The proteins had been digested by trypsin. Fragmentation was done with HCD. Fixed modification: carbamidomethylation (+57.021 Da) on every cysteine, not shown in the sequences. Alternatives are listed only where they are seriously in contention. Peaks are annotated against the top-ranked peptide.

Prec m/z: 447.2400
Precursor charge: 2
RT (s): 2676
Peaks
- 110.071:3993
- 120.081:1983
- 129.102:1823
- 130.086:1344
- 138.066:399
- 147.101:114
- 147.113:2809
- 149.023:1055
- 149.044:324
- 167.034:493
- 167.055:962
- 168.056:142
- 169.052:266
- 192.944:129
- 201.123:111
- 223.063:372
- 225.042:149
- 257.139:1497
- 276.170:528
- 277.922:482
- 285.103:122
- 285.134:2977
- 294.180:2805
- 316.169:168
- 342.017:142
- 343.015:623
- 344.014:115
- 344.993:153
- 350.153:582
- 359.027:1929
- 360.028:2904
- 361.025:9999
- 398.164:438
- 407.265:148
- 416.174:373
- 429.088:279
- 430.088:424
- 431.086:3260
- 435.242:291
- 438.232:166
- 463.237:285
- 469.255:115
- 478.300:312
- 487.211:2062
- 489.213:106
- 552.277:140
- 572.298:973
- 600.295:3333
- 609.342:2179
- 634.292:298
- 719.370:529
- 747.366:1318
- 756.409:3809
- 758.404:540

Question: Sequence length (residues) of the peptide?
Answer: 7 residues long.

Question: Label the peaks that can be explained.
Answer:
110.071	H immonium
756.409	y6
600.295	b5
285.134	b2
147.113	y1
294.180	y2
609.342	y5
487.211	b4
120.081	F immonium
129.102	y1-H2O
257.139	a2
130.086	y1-NH3
747.366	b6
572.298	a5
350.153	internal FMA
719.370	a6
276.170	y2-H2O
398.164	b3-H2O
416.174	b3
478.300	y4
463.237	internal FMAI
316.169	internal MAI
438.232	p-H2O²⁺
407.265	y3

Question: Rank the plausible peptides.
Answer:
  HFMAIFK | 90%

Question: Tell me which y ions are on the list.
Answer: y1, y2, y3, y4, y5 and y6.

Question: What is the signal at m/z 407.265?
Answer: The peak at m/z 407.265 belongs to y3, i.e. the last 3 residues (IFK), charge 1+.